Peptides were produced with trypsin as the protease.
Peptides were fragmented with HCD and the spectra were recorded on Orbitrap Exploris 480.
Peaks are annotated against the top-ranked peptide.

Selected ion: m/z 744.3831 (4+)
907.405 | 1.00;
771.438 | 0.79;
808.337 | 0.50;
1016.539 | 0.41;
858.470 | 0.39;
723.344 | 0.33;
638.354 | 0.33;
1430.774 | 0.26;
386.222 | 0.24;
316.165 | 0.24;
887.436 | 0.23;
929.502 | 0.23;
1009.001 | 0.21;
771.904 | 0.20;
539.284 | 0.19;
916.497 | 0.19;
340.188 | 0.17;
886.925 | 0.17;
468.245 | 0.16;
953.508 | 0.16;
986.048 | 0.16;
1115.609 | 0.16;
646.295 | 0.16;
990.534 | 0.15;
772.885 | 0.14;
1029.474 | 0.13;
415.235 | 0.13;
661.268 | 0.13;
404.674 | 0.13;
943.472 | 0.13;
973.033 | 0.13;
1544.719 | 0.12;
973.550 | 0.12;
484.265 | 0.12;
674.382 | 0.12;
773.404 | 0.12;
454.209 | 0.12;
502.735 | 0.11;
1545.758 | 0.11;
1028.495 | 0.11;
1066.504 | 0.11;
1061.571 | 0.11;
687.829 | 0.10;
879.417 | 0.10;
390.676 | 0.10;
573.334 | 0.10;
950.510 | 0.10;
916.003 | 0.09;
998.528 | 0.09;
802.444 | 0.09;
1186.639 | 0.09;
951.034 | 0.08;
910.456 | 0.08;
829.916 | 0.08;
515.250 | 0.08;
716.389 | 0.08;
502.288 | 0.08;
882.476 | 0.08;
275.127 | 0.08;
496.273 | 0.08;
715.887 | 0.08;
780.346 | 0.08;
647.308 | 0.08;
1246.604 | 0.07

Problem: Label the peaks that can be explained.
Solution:
573.334 → y5
674.382 → y6
771.438 → y7
386.222 → y7 2+
858.470 → y8
929.502 → y9
1016.539 → y10
1115.609 → y11
1186.639 → y12
1430.774 → y14
715.887 → y14 2+
986.048 → y19 2+
275.127 → b2
661.268 → b6
808.337 → b7
404.674 → b7 2+
907.405 → b8
454.209 → b8 2+
502.735 → b9 2+
1246.604 → b11
687.829 → b12 2+
723.344 → b13 2+
772.885 → b14 2+
998.528 → y10-H2O
780.346 → a7
879.417 → a8
316.165 → PFA internal
340.188 → PLE internal
415.235 → AVPF internal
468.245 → PLEQ internal
539.284 → PLEQA internal
638.354 → PLEQAV internal
716.389 → y14 2+ 13C

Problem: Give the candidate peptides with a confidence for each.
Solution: HHAEEGFVPLEQAVPFAVSASPTALVDR
Confidence in the match: very strong

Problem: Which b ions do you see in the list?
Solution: b2, b6, b7, b8, b9, b11, b12, b13 and b14.

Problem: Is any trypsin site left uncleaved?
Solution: None.

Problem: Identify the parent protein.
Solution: Cytokinin riboside 5'-monophosphate phosphoribohydrolase (MXAN_4631, Q1D3H6), residues 150 to 177.